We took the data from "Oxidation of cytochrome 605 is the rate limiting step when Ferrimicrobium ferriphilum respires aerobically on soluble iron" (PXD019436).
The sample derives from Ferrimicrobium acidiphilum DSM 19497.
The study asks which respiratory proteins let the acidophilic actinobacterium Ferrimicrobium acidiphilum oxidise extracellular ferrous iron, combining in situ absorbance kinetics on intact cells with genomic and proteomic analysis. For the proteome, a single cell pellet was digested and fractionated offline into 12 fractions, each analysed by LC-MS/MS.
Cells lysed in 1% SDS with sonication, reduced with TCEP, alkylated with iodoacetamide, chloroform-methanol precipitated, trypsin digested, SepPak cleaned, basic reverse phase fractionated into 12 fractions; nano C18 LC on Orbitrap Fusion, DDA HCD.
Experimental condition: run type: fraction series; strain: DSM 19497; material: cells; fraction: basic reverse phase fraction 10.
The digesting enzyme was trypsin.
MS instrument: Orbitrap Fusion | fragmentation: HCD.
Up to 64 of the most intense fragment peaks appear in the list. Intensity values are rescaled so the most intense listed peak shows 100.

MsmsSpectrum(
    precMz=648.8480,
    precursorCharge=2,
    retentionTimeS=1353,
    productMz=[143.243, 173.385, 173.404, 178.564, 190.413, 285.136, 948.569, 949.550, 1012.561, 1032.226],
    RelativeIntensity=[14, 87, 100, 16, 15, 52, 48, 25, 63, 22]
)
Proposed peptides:
1. FHPAM(ox)AAVAPIR, 0.60
Neutral mass: 1295.681 Da
Peak identities:
m/z 285.14: b2+
m/z 948.57: y10-CH4SO+
m/z 1012.56: y10+